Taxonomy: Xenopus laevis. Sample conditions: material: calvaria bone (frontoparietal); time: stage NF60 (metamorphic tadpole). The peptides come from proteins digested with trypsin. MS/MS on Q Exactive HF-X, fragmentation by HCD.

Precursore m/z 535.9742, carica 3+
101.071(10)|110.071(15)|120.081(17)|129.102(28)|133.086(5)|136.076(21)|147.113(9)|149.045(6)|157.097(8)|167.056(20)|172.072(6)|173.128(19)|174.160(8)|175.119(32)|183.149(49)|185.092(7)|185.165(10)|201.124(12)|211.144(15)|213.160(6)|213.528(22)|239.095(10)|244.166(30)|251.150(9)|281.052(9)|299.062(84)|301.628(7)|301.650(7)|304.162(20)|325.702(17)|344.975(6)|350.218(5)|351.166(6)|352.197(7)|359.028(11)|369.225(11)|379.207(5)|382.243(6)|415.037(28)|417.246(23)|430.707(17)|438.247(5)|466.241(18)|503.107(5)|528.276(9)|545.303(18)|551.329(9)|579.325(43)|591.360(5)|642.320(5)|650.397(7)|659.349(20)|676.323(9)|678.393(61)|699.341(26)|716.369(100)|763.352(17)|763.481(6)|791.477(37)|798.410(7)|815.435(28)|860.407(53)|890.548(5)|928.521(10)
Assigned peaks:
m/z 175.119: y(1)
m/z 304.162: y(2)
m/z 417.246: y(3)
m/z 545.303: y(4)
m/z 659.349: y(5)
m/z 716.369: y(6)
m/z 815.435: y(7)
m/z 928.521: y(8)
m/z 201.124: b(2)
m/z 466.241: b(4)
m/z 579.325: b(5)
m/z 678.393: b(6)
m/z 791.477: b(7)
m/z 890.548: b(8)
m/z 528.276: y(4)-NH3
m/z 642.320: y(5)-NH3
m/z 699.341: y(6)-NH3
m/z 798.410: y(7)-NH3
m/z 173.128: a(2)
m/z 438.247: a(4)
m/z 551.329: a(5)
m/z 650.397: a(6)
m/z 763.481: a(7)
m/z 129.102: internal VG-CO
m/z 157.097: internal VG
m/z 172.072: internal GN
m/z 185.165: internal LV-CO
m/z 213.160: internal LV
m/z 251.150: internal HL
m/z 350.218: internal HLV
m/z 379.207: internal LQH
m/z 101.071: Q immonium
m/z 110.071: H immonium
Top hit: SLQHLVLVGNQIER - high
Mods: none; Calculated mass: 1604.8998 Da; Error: +0.6 ppm; Intensity explained: 54%; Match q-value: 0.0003; Measured neutral mass: 1604.901 Da; Stretches of unproven order: S1-L2, Q3-H4